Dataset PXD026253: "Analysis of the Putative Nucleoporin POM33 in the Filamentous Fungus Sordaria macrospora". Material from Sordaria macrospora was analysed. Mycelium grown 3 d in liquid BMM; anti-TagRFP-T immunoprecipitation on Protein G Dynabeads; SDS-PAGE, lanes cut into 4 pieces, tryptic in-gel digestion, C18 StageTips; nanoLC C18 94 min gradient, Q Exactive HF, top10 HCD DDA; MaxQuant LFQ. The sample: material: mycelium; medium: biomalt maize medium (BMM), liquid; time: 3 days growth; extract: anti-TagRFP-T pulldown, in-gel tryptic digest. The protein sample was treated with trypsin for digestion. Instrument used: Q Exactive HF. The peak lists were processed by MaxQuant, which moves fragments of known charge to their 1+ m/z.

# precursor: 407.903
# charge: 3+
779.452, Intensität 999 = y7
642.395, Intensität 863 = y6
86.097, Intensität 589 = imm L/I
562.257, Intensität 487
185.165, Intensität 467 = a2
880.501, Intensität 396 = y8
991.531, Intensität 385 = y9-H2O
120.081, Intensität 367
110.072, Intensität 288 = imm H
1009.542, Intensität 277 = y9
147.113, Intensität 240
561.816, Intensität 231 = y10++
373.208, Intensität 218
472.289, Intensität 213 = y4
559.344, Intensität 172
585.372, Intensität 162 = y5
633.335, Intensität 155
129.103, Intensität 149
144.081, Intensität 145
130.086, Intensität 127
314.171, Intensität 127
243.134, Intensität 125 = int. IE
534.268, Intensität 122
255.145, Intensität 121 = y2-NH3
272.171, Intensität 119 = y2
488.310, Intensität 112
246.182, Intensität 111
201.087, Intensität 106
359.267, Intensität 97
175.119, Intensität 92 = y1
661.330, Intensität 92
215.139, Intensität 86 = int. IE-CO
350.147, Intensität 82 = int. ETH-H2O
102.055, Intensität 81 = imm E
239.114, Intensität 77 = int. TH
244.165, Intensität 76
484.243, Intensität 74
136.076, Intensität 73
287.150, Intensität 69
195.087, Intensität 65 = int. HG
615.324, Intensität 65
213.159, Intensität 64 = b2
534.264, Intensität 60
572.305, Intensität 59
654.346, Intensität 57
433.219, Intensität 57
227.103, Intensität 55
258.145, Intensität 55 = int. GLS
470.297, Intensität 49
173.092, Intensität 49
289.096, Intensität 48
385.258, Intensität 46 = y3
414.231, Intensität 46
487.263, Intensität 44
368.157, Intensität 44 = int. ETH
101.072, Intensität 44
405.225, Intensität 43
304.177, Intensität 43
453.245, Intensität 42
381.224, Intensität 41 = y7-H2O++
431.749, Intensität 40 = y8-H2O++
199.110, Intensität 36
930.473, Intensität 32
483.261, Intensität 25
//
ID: VIETHGLSLPR
Conf.: 99%
PTMs: none
Monoisotopic mass: 1220.6877 Da
Cleavages seen: 10 of 10
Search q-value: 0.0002
Residues the ladder does not order: none